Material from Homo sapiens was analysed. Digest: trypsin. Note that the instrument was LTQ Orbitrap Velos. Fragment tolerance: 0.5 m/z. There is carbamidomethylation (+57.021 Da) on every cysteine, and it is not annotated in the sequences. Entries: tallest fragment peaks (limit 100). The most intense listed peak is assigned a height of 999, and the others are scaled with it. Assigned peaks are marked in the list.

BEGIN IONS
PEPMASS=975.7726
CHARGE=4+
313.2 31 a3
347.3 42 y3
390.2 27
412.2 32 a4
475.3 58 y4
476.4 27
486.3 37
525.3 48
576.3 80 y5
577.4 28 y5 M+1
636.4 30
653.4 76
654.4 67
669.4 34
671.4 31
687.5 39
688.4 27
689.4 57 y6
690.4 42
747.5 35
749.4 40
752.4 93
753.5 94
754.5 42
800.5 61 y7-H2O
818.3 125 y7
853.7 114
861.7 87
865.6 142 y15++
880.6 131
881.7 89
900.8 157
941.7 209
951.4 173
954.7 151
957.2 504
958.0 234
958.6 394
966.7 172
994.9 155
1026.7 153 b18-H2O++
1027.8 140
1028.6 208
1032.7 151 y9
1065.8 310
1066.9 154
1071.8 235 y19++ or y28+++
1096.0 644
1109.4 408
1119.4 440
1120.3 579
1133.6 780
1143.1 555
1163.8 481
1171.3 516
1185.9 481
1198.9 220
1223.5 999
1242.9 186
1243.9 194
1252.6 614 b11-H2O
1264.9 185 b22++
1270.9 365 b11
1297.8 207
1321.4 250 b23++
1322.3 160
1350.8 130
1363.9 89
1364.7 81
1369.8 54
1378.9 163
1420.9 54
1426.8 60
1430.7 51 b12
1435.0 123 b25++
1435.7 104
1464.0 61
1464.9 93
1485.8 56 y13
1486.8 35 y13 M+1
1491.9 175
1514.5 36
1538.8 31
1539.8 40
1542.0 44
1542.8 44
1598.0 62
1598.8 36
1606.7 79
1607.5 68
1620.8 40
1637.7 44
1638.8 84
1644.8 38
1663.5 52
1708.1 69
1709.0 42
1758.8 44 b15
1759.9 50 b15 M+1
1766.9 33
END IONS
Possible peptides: {"NLLVTM(ox)LIDQLCGRDPTLTDELLNILTELTQLSK": "fairly high, 90%"}
Formula: C169H291N43O57S2
Bond coverage: 13 of 33
Protein's organism: Homo sapiens
Measured neutral mass: 3899.061 Da
Order not fixed by the main ion series: N1-L11, G13-D15, P16-T19, D20-E21, N24-I25, L26-T27, L32-K34